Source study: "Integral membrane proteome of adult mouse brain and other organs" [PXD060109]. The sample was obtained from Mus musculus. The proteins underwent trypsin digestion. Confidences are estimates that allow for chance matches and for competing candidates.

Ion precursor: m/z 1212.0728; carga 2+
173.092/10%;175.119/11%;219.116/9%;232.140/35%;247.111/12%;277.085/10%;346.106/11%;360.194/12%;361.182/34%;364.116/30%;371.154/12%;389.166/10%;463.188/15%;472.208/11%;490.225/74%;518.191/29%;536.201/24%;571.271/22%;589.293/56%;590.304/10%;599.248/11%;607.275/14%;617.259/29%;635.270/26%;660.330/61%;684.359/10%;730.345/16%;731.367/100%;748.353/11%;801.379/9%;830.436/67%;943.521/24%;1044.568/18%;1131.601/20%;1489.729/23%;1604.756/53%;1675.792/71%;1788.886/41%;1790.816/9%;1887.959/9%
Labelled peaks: {"175.119": "y1", "232.140": "y2", "361.182": "y3", "490.225": "y4", "589.293": "y5", "660.330": "y6", "731.367": "y7", "830.436": "y8", "943.521": "y9", "1044.568": "y10", "1131.601": "y11", "1489.729": "y14", "1604.756": "y15", "1675.792": "y16", "1788.886": "y17", "1887.959": "y18", "173.092": "b2", "389.166": "b4", "536.201": "b5", "635.270": "b6", "748.353": "b7", "371.154": "b4-H2O", "518.191": "b5-H2O", "571.271": "b6-CH4SO", "617.259": "b6-H2O", "684.359": "b7-CH4SO", "730.345": "b7-H2O", "801.379": "b8-H2O", "607.275": "a6", "219.116": "int. M[Oxidation]V-CO", "247.111": "int. M[Oxidation]V", "277.085": "int. EM[Oxidation]", "346.106": "int. SEM[Oxidation]-H2O", "360.194": "int. M[Oxidation]VL", "364.116": "int. SEM[Oxidation]", "463.188": "int. SEM[Oxidation]V"}
Sequence: TASEM[Oxidation]VLADD[Dehydrated]NFSTIVAAVEEGR
ID confidence: probable, 85%
Modifications: oxidation on M5 and dehydration on D10 | Chemical formula: C102H163N27O39S | Calculated monoisotopic mass: 2422.1322 Da | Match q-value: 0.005 | Neutral mass: 2422.131 Da